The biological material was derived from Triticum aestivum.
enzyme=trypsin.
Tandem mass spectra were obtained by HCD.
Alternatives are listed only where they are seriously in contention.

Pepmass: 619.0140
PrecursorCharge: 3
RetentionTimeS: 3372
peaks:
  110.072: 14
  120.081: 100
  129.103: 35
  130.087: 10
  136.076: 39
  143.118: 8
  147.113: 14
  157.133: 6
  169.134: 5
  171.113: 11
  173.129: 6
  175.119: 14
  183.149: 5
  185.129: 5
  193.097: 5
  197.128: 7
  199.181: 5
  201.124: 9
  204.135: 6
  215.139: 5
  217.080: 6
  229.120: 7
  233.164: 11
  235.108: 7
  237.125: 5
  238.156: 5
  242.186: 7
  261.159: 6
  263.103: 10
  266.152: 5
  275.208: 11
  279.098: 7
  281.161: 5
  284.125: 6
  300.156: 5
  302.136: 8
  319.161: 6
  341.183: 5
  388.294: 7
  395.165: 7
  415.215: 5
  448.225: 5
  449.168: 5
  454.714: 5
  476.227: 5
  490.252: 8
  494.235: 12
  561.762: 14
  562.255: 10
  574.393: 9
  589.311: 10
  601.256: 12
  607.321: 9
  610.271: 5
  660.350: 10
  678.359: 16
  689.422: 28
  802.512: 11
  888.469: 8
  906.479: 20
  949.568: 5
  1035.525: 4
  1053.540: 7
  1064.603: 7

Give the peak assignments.
147.113 [y1 +K]; 275.208 [y2 +K]; 388.294 [y3 +I]; 574.393 [y5 +SV]; 689.422 [y6 +D]; 802.512 [y7 +I]; 949.568 [y8 +F]; 1064.603 [y9 +D]; 395.165 [b4]; 494.235 [b5 +V]; 607.321 [b6 +I]; 678.359 [b7 +A]; 906.479 [b9 +LD]; 1053.540 [b10 +F]; 129.103 [y1-H2O]; 130.087 [y1-NH3]; 476.227 [b5-H2O]; 589.311 [b6-H2O]; 660.350 [b7-H2O]; 888.469 [b9-H2O]; 1035.525 [b10-H2O]; 157.133 [internal-IA-CO]; 185.129 [internal-IA]; 201.124 [internal-LD-CO]; 229.120 [internal-LD]; 233.164 [internal-FI-CO]; 235.108 [internal-DF-CO]; 242.186 [internal-IK]; 261.159 [internal-FI]; 263.103 [internal-DF]; 284.125 [internal-DSV-H2O]; 300.156 [internal-ALD]; 302.136 [internal-DSV]; 110.072 [imm. H]; 120.081 [imm. F]

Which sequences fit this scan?
EAGHVIALDFIDSVIKK
Conf.: 99%

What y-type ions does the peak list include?
y1, y2, y3, y5, y6, y7, y8 and y9.

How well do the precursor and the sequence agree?
Expected m/z 619.0156; deviation -2.7 ppm.

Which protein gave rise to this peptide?
Phosphoethanolamine N-methyltransferase 1 (PEAMT1, Q8VYX1), residues 81 to 97; it is shared, with other genes numbering 3.

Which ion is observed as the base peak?
m/z 120.081 corresponds to imm. F, i.e. the immonium ion of phenylalanine.